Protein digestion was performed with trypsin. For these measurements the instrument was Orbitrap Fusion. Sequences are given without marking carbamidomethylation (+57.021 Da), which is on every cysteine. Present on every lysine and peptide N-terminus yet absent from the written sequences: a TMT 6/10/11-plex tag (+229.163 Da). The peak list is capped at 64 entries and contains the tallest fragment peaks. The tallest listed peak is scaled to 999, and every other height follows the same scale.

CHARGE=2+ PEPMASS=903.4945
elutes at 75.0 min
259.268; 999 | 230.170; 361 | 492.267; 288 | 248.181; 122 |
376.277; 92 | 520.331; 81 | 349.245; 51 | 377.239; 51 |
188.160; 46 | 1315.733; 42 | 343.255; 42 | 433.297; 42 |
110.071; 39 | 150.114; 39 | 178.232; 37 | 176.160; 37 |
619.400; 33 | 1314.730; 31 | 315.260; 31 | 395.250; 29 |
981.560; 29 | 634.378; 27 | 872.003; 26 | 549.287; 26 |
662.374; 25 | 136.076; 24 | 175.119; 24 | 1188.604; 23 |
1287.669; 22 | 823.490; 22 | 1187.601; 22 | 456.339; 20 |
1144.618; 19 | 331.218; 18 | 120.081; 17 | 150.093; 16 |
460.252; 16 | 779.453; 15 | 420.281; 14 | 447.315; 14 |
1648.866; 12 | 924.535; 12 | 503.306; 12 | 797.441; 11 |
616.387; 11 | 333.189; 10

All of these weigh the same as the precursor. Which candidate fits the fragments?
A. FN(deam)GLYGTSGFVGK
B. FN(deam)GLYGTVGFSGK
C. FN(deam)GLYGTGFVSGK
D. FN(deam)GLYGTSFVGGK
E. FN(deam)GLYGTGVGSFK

Option C. Matching b and y ions: 11 for A, 12 for B, 14 for C, 11 for D and 10 for E.

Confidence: high, 99%
Ions assigned:
m/z 120.081: imm(F)
m/z 136.076: imm(Y)
m/z 230.170: cleaved tag
m/z 349.245: a1
m/z 376.277: y1
m/z 377.239: b1
m/z 433.297: y2
m/z 492.267: b2
m/z 503.306: y3-NH3
m/z 520.331: y3
m/z 549.287: b3
m/z 619.400: y4
m/z 634.378: a4
m/z 662.374: b4
m/z 823.490: y6
m/z 924.535: y7
m/z 981.560: y8
m/z 1144.618: y9
m/z 1187.601: b9
m/z 1188.604: b9 iso1
m/z 1314.730: y11
m/z 1315.733: y11 iso1